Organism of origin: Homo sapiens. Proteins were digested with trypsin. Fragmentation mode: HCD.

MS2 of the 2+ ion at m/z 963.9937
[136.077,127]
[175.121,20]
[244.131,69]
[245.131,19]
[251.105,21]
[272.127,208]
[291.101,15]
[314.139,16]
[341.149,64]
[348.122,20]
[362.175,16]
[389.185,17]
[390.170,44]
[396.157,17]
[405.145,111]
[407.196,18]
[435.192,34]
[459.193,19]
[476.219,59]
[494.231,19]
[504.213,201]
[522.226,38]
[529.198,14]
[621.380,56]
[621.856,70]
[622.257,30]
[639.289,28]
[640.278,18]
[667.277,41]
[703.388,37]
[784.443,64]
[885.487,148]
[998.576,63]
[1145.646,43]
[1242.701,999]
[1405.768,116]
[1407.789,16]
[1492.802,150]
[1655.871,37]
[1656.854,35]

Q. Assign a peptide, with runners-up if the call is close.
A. DGVYSYPFITYSFVLR
Confidence in the match: confident

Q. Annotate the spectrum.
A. y1 (175.121) | y5 (621.380) | y6 (784.443) | y7 (885.487) | y8 (998.576) | y9 (1145.646) | y10 (1242.701) | y10^2+ (621.856) | y11 (1405.768) | y11^2+ (703.388) | y12 (1492.802) | y13 (1655.871) | b3 (272.127) | b4 (435.192) | b5 (522.226) | b5-H2O (504.213) | b6-H2O (667.277) | a3 (244.131) | a4 (407.196) | a5 (494.231) | internal PF (245.131) | internal YS (251.105) | immonium Y (136.077)

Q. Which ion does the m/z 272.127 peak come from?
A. At m/z 272.127: b3, corresponding to the first 3 residues (DGV), charge 1+.